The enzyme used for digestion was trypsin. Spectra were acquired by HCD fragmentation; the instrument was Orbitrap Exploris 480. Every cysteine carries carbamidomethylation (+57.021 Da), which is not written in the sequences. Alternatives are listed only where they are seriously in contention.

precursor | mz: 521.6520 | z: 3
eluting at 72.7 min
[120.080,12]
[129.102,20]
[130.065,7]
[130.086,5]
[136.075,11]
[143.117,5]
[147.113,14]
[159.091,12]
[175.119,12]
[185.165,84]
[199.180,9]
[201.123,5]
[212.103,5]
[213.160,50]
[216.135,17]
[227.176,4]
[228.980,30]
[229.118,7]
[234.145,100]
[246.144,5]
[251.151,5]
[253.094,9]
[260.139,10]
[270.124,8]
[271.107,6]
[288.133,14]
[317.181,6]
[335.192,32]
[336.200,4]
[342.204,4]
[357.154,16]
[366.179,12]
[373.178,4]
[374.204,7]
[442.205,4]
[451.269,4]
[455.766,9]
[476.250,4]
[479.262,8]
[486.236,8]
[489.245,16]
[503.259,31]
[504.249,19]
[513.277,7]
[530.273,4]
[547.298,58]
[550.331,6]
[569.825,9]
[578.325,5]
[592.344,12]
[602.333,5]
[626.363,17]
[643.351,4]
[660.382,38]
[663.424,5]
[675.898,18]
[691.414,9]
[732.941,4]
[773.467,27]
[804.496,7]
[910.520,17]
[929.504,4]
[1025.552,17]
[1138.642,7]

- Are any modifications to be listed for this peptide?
  Yes, the peptide bears deamidation on N6.

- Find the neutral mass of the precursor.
  1561.934 Da, from (m/z − 1.00728) × 3.

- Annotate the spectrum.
  175.119 y1; 547.298 y4; 660.382 y5; 773.467 y6; 910.520 y7; 455.766 y7++; 1025.552 y8; 513.277 y8++; 1138.642 y9; 569.825 y9++; 626.363 y10++; 675.898 y11++; 213.160 b2; 530.273 y4-NH3; 643.351 y5-NH3; 185.165 a2; 199.180 internal LL-CO; 201.123 internal LN(deam)-CO; 227.176 internal LL; 229.118 internal LN(deam); 251.151 internal HL; 253.094 internal N(deam)H; 342.204 internal LLN(deam); 366.179 internal LN(deam)H; 479.262 internal LLN(deam)H; 120.080 Imm-F

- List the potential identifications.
  VLVLLN(deam)HLLPFQR
Probability: 99%
Next best: none close